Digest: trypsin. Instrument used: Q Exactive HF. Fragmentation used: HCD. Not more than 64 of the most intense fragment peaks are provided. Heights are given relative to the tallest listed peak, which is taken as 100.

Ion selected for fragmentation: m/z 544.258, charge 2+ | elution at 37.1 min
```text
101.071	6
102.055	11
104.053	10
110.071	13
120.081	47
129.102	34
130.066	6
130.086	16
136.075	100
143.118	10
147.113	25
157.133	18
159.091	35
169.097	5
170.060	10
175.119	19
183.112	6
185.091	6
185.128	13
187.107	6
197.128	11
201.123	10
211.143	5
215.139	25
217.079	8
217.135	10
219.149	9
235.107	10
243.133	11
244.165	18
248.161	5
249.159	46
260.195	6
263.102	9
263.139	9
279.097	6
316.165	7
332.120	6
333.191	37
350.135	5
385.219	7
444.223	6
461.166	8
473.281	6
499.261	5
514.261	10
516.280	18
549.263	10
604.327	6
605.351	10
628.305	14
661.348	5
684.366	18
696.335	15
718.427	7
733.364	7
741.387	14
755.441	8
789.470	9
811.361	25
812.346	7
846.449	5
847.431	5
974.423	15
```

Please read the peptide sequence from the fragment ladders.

Neutral precursor mass: 1086.501 Da, from m/z 544.258 at charge 2+.

y ions in order from the C-terminus, measured from water plus a proton (19.018):
y1 147.113: +128.095 = K
y2 333.191: +186.078 = W
y4 549.263: +216.072 = a gap that may be D + T, or E + S (this step gives no order)
y5 696.335: +147.072 = F
y6 811.361: +115.026 = D
y7 974.423: +163.062 = Y
Intact peptide (MH+) less the final y ion: 113.09 = L/I

Reading, N- to C-terminus: LYDF<gap 216.072>WK (unresolved stretches are given as masses). L is written for L/I.

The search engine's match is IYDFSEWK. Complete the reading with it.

216.072: SE, 216.075 by calculation
The whole peptide comes to 1086.502 Da, against 1086.501 measured.

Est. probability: 99%
Peak assignments: immonium E 102.06; immonium F 120.08; y1-H2O 129.10; y1-NH3 130.09; immonium Y 136.08; y1 147.11; immonium W 159.09; internal-SE 217.08; internal-FS 235.11; a2 249.16; internal-DF 263.10; internal-YD 279.10; y2-NH3 316.17; y2 333.19; internal-DFS 350.14; y3-H2O 444.22; y4 549.26; y5 696.34; y6 811.36; y7 974.42